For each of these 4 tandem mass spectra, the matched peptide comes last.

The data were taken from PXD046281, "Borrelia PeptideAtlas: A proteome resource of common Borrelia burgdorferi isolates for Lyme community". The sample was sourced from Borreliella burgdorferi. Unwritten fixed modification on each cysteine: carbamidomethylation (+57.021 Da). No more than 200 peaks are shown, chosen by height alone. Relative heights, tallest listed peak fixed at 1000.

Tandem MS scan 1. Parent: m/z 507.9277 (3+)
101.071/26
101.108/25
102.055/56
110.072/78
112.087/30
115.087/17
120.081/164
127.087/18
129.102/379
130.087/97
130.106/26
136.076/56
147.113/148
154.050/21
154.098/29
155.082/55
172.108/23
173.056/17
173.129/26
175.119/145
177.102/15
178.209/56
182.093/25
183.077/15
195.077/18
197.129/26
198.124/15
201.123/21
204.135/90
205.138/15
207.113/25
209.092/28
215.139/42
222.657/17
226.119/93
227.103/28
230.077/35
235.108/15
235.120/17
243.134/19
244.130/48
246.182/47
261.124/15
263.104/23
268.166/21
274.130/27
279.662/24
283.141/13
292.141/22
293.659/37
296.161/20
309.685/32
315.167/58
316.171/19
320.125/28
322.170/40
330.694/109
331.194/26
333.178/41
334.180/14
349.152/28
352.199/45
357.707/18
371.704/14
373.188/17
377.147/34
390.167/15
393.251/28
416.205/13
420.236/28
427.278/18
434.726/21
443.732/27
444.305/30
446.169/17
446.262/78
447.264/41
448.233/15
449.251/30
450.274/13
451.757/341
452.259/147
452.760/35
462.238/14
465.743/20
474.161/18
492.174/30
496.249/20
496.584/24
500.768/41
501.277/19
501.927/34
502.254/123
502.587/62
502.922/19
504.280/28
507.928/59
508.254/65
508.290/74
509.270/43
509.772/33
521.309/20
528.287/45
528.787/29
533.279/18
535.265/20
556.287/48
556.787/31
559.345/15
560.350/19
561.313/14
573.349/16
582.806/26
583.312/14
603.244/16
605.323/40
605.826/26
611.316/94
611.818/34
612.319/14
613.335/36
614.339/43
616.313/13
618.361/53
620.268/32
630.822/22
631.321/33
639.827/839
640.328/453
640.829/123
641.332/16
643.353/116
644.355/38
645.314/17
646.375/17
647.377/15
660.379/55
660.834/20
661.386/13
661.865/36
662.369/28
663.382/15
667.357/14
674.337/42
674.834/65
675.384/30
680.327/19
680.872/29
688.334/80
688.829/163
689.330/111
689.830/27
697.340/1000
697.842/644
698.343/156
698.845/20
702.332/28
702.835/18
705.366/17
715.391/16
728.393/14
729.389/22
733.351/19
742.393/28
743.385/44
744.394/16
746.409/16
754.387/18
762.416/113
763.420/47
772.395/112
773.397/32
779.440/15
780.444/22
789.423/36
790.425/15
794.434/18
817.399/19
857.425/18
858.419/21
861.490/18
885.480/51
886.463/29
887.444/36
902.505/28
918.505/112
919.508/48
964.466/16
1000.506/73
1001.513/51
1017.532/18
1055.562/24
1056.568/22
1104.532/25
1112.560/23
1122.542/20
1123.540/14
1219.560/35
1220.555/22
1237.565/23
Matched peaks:
mz,ion
175.119,y1 +R
444.305,y3 +IR
222.657,y3²⁺
573.349,y4 +E
660.379,y5 +S
330.694,y5²⁺
789.423,y6 +E
902.505,y7 +L
451.757,y7²⁺
1017.532,y8 +D
582.806,y9²⁺ +F
611.316,y10²⁺ +G
639.827,y11²⁺ +G
697.340,y12²⁺ +N[+0.9840]
244.130,b2 +KN[+0.9840]
620.268,b6
733.351,b7 +L
674.337,b12²⁺
427.278,y3-NH3
643.353,y5-NH3
772.395,y6-NH3
885.480,y7-NH3
1000.506,y8-NH3
630.822,y11-H2O²⁺
688.334,y12-H2O²⁺
688.829,y12-NH3²⁺
226.119,b2-H2O
227.103,b2-NH3
283.141,b3-H2O
603.244,b6-NH3
101.108,a1
705.366,a7
501.927,prec-H2O³⁺
502.254,prec-NH3³⁺
507.928,prec³⁺
173.056,int(N[+0.9840]G)
215.139,int(LE-CO)
230.077,int(N[+0.9840]GG)
235.108,int(FD-CO)
243.134,int(LE)
263.104,int(FD)
320.125,int(GFD)
377.147,int(N[+0.9840]GGF)
102.055,immonium E
112.087,immonium R-NH3
120.081,immonium F
331.194,y5²⁺ M+1
452.259,y7²⁺ M+1
452.760,y7²⁺ M+2
502.587,prec-NH3³⁺ M+1
502.922,prec-NH3³⁺ M+2
508.254,prec³⁺ M+1
583.312,y9²⁺ M+1
611.818,y10²⁺ M+1
612.319,y10²⁺ M+2
631.321,y11-H2O²⁺ M+1
640.328,y11²⁺ M+1
640.829,y11²⁺ M+2
641.332,y11²⁺ M+3
644.355,y5-NH3 M+1
661.386,y5 M+1
674.834,b12²⁺ M+1
689.330,y12-NH3²⁺ M+1
689.830,y12-NH3²⁺ M+2
697.842,y12²⁺ M+1
698.343,y12²⁺ M+2
698.845,y12²⁺ M+3
773.397,y6-NH3 M+1
790.425,y6 M+1
1001.513,y8-NH3 M+1
Candidate sequences:
1. KN[+0.9840]GGFDLESEIRR (near certain)

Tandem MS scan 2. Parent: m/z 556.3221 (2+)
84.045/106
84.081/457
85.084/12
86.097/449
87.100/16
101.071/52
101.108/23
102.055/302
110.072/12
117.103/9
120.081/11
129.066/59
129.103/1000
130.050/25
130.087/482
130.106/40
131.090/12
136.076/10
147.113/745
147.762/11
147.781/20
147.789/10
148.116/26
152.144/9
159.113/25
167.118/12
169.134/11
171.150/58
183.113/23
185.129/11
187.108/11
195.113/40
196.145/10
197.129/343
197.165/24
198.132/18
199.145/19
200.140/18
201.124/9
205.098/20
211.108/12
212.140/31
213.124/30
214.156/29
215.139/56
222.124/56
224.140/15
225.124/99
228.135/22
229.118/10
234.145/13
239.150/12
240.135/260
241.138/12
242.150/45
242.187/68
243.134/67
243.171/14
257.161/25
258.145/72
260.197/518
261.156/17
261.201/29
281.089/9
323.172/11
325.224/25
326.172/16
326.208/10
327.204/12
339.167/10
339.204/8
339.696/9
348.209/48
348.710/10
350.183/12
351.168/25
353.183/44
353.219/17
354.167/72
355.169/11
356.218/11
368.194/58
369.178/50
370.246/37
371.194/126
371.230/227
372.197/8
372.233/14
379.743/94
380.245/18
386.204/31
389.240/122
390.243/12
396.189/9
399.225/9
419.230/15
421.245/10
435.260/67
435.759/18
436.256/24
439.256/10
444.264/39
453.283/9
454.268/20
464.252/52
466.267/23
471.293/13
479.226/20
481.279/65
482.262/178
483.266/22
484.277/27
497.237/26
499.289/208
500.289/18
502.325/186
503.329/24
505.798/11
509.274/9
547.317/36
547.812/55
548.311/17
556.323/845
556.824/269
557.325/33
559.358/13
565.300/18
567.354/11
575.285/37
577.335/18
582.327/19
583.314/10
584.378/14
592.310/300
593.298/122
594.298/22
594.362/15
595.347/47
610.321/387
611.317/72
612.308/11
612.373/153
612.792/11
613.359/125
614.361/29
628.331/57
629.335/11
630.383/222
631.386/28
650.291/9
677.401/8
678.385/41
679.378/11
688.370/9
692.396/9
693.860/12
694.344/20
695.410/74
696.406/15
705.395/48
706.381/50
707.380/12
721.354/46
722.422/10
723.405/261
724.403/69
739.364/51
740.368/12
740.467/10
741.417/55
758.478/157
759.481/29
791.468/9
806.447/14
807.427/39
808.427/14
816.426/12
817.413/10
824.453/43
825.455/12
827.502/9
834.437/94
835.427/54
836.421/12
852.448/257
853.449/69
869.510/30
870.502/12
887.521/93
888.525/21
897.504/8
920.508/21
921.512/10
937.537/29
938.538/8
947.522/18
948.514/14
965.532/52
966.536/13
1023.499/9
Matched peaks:
mz,ion
147.113,y1 +K
260.197,y2 +I
389.240,y3 +E
502.325,y4 +I
630.383,y5 +Q
758.478,y6 +K
379.743,y6²⁺
887.521,y7 +E
444.264,y7²⁺
225.124,b2 +[-18.0106]-EI
354.167,b3 +E
482.262,b4 +K
610.321,b5 +Q
723.405,b6 +I
852.448,b7 +E
965.532,b8 +I
129.103,y1-H2O
130.087,y1-NH3
242.187,y2-H2O
243.171,y2-NH3
371.230,y3-H2O
612.373,y5-H2O
613.359,y5-NH3
740.467,y6-H2O
869.510,y7-H2O
870.502,y7-NH3
435.260,y7-H2O²⁺
464.252,b4-H2O
592.310,b5-H2O
593.298,b5-NH3
705.395,b6-H2O
706.381,b6-NH3
834.437,b7-H2O
835.427,b7-NH3
947.522,b8-H2O
84.045,a1
197.129,a2
326.172,a3
454.268,a4
582.327,a5
695.410,a6
824.453,a7
937.537,a8
547.317,prec-H2O²⁺
547.812,prec-NH3²⁺
556.323,prec²⁺
214.156,int(QI-CO)
215.139,int(IE-CO)
240.135,int(EK-H2O)
242.150,int(QI)
243.134,int(IE)
257.161,int(KQ)
258.145,int(EK)
353.183,int(QIE-H2O)
356.218,int(IEI)
368.194,int(EKQ-H2O)
370.246,int(KQI)
371.194,int(QIE)
386.204,int(EKQ)
484.277,int(QIEI)
499.289,int(IEKQ)
84.081,immonium K-NH3
86.097,immonium L/I
101.071,immonium Q
101.108,immonium K
102.055,immonium E
85.084,immonium K-NH3 M+1
87.100,immonium L/I M+1
130.106,y1-H2O M+1
131.090,y1-NH3 M+1
198.132,a2 M+1
241.138,int(EK-H2O) M+1
261.201,y2 M+1
355.169,b3 M+1
372.197,int(QIE) M+1
372.233,y3-H2O M+1
380.245,y6²⁺ M+1
390.243,y3 M+1
435.759,y7-H2O²⁺ M+1
483.266,b4 M+1
500.289,int(IEKQ) M+1
503.329,y4 M+1
548.311,prec-NH3²⁺ M+1
556.824,prec²⁺ M+1
557.325,prec²⁺ M+2
594.298,b5-NH3 M+1
611.317,b5 M+1
614.361,y5-NH3 M+1
631.386,y5 M+1
696.406,a6 M+1
707.380,b6-NH3 M+1
724.403,b6 M+1
759.481,y6 M+1
825.455,a7 M+1
836.421,b7-NH3 M+1
853.449,b7 M+1
888.525,y7 M+1
938.538,a8 M+1
948.514,b8-H2O M+1
966.536,b8 M+1
Candidate sequences:
1. [-18.0106]-EIEKQIEIK (near certain)

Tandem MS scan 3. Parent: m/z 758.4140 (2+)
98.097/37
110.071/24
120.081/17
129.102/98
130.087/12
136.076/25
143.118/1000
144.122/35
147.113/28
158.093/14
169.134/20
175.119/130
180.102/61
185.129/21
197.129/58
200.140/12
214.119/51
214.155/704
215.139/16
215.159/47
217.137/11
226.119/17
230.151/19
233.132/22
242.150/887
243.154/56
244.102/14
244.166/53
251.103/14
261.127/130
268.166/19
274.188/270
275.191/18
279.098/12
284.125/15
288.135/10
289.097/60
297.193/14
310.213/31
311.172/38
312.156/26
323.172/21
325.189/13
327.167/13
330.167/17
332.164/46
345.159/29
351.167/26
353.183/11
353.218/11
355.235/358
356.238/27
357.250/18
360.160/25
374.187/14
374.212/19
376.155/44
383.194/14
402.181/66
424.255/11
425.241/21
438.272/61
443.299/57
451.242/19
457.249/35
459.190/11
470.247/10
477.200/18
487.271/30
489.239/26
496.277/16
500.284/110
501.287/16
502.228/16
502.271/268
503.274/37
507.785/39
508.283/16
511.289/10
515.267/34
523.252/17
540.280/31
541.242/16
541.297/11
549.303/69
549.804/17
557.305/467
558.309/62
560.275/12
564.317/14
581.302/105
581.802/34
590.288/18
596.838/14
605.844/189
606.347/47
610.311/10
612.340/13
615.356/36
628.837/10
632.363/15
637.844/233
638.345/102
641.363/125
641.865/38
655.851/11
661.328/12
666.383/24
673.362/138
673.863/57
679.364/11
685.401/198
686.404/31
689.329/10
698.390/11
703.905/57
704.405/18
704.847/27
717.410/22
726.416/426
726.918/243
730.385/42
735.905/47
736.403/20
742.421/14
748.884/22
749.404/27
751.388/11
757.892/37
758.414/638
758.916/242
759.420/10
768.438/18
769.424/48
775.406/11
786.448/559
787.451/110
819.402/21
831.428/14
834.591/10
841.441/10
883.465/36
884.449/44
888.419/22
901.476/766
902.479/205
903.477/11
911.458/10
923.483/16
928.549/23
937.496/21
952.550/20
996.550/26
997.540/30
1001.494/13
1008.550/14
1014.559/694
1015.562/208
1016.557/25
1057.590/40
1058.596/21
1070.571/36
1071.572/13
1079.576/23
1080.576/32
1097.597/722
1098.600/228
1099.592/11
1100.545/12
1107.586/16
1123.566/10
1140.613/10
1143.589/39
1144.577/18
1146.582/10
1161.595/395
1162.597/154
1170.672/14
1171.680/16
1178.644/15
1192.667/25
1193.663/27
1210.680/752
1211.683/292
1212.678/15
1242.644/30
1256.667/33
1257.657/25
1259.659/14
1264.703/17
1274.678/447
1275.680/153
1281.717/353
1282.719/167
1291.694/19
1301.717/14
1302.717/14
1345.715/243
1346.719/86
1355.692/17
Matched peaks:
mz,ion
175.119,y1 +R
502.271,y4 +TPE
615.356,y5 +I
730.385,y6 +D
1345.715,y11
673.362,b5
786.448,b6 +I
901.476,b7 +D
451.242,b7²⁺
1014.559,b8 +I
507.785,b8²⁺
158.093,y1-NH3
470.247,y8-H2O²⁺
768.438,b6-H2O
769.424,b6-NH3
883.465,b7-H2O
884.449,b7-NH3
996.550,b8-H2O
997.540,b8-NH3
1097.597,b9-H2O
549.303,b9-H2O²⁺
143.118,a1
749.404,prec-H2O²⁺
758.414,prec²⁺
312.156,int(DIT-H2O)
330.167,int(DIT)
120.081,immonium F
144.122,a1 M+1
503.274,y4 M+1
508.283,b8²⁺ M+1
549.804,b9-H2O²⁺ M+1
758.916,prec²⁺ M+1
759.420,prec²⁺ M+2
787.451,b6 M+1
902.479,b7 M+1
903.477,b7 M+2
1015.562,b8 M+1
1016.557,b8 M+2
1098.600,b9-H2O M+1
1099.592,b9-H2O M+2
1346.719,y11 M+1
Candidate sequences:
1. [+42.0106]-KFIQNIDITPER (very likely)

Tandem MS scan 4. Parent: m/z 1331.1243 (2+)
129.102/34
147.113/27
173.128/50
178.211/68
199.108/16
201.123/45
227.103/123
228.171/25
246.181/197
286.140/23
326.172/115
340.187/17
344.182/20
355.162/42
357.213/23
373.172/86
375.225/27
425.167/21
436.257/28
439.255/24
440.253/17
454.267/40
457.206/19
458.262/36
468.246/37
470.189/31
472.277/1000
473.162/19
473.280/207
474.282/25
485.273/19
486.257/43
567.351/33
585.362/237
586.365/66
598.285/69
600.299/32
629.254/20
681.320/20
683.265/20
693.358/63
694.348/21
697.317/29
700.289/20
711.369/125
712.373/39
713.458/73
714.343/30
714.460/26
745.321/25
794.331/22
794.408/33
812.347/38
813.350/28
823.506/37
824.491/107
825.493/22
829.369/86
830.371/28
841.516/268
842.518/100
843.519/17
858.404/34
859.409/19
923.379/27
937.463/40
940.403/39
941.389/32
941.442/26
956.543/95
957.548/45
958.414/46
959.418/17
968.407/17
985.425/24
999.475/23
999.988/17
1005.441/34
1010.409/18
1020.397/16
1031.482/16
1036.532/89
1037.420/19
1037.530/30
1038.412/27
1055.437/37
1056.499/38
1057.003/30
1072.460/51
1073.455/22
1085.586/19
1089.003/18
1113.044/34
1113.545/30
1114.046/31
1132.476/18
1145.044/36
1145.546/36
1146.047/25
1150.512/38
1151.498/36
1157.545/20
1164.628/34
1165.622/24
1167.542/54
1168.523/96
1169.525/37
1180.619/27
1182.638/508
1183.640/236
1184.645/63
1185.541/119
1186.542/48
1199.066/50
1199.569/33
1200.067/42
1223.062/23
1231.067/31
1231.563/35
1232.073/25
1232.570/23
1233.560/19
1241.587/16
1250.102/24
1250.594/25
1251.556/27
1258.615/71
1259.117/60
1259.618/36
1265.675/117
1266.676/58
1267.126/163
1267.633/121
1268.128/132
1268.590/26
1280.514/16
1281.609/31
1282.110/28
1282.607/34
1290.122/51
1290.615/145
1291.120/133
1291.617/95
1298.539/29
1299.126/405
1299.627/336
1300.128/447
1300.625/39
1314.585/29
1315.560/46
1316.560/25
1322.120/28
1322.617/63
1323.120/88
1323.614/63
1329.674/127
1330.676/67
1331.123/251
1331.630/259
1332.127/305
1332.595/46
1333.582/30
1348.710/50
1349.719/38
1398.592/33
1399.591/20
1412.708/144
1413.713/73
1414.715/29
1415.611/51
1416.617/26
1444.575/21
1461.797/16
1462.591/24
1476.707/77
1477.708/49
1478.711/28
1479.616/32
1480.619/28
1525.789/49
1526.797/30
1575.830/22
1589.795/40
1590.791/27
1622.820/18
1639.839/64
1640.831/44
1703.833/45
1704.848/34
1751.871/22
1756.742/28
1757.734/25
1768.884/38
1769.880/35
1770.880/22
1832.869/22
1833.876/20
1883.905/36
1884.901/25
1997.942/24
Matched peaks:
mz,ion
147.113,y1 +K
246.181,y2 +V
375.225,y3 +E
472.277,y4 +P
585.362,y5 +L
713.458,y6 +K
841.516,y7 +Q
956.543,y8 +D
1085.586,y9 +E
1182.638,y10 +P
1476.707,y12 +M[+15.9949]M[+15.9949]
1589.795,y13 +L
1703.833,y14 +N
1832.869,y15 +E
1031.482,y17²⁺ +ND
1145.044,y19²⁺ +LN
1231.067,y21²⁺ +GD
201.123,b2 +SL
373.172,b4 +GD
486.257,b5 +L
600.299,b6 +N
714.343,b7 +N
829.369,b8 +D
958.414,b9 +E
1072.460,b10 +N
1185.541,b11 +L
1479.616,b13 +M[+15.9949]M[+15.9949]
129.102,y1-H2O
228.171,y2-H2O
357.213,y3-H2O
454.267,y4-H2O
567.351,y5-H2O
823.506,y7-H2O
824.491,y7-NH3
1164.628,y10-H2O
1265.675,y11-CH4SO
1412.708,y12-CH4SO
1525.789,y13-CH4SO
1639.839,y14-CH4SO
1768.884,y15-CH4SO
1883.905,y16-CH4SO
1997.942,y17-CH4SO
999.475,y17-CH4SO²⁺
1113.044,y19-CH4SO²⁺
1199.066,y21-CH4SO²⁺
355.162,b4-H2O
468.246,b5-H2O
697.317,b7-NH3
812.347,b8-NH3
940.403,b9-H2O
941.389,b9-NH3
1055.437,b10-NH3
1168.523,b11-NH3
1268.590,b12-CH4SO
1315.560,b12-NH3
1415.611,b13-CH4SO
1462.591,b13-NH3
1756.742,b16-CH4SO
173.128,a2
458.262,a5
1157.545,a11
1299.126,prec-CH4SO²⁺
1322.120,prec-H2O²⁺
1322.617,prec-NH3²⁺
1331.123,prec²⁺
199.108,int(PE-CO)
227.103,int(PE)
286.140,int(LGD)
326.172,int(PEV)
340.187,int(LPE)
439.255,int(LPEV)
457.206,int(DLNN)
470.189,int(PEDQ)
473.162,int(NNDE)
485.273,int(DQKL)
598.285,int(PEDQK)
711.369,int(PEDQKL)
473.280,y4 M+1
474.282,y4 M+2
586.365,y5 M+1
712.373,int(PEDQKL) M+1
714.460,y6 M+1
813.350,b8-NH3 M+1
825.493,y7-NH3 M+1
830.371,b8 M+1
842.518,y7 M+1
843.519,y7 M+2
957.548,y8 M+1
959.418,b9 M+1
999.988,y17-CH4SO²⁺ M+1
1073.455,b10 M+1
1113.545,y19-CH4SO²⁺ M+1
1114.046,y19-CH4SO²⁺ M+2
1145.546,y19²⁺ M+1
1146.047,y19²⁺ M+2
1165.622,y10-H2O M+1
1169.525,b11-NH3 M+1
1183.640,y10 M+1
1184.645,y10 M+2
1186.542,b11 M+1
1199.569,y21-CH4SO²⁺ M+1
1200.067,y21-CH4SO²⁺ M+2
1231.563,y21²⁺ M+1
1232.073,y21²⁺ M+2
1232.570,y21²⁺ M+3
1266.676,y11-CH4SO M+1
1299.627,prec-CH4SO²⁺ M+1
1300.128,prec-CH4SO²⁺ M+2
1300.625,prec-CH4SO²⁺ M+3
1316.560,b12-NH3 M+1
1323.120,prec-NH3²⁺ M+1
1323.614,prec-NH3²⁺ M+2
1331.630,prec²⁺ M+1
1332.127,prec²⁺ M+2
1413.713,y12-CH4SO M+1
1414.715,y12-CH4SO M+2
1416.617,b13-CH4SO M+1
1477.708,y12 M+1
1478.711,y12 M+2
1480.619,b13 M+1
1526.797,y13-CH4SO M+1
1590.791,y13 M+1
1640.831,y14-CH4SO M+1
1704.848,y14 M+1
1757.734,b16-CH4SO M+1
1769.880,y15-CH4SO M+1
1770.880,y15-CH4SO M+2
1833.876,y15 M+1
1884.901,y16-CH4SO M+1
Candidate sequences:
1. SLGDLNNDENLM[+15.9949]M[+15.9949]PEDQKLPEVK (near certain)